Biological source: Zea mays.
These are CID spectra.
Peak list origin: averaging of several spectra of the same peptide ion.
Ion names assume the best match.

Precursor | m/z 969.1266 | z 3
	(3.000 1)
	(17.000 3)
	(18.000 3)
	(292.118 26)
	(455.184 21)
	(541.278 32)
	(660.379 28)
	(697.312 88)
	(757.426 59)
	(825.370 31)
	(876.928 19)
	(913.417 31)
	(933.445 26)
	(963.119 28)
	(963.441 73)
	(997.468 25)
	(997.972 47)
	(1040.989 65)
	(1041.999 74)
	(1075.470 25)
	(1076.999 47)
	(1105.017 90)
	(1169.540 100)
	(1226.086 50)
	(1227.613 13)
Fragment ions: 455.184 = b4+, 660.379 = y6+, 697.312 = b6+, 757.426 = y7+, 825.370 = b8+, 933.445 = y17++, 963.119 = p-H2O+++, 963.441 = p-NH3+++, 997.468 = y19++, 997.972 = y19++ isotope, 1040.989 = y20++, 1105.017 = y22++, 1169.540 = y23++, 1226.086 = y24++, 1227.613 = y12+
Candidate sequences: {"FGSYIEGASGANWNSHPSGTQPPPPPPR": "90%"}
Formula: C130H185N37O40
Monoisotopic mass: 2904.3580 Da
Intensity explained: 74%
Residues whose order the peaks leave open: F1-Y4, G7-A8, G10-A11, N12-H16, P17-Q21, P23-R28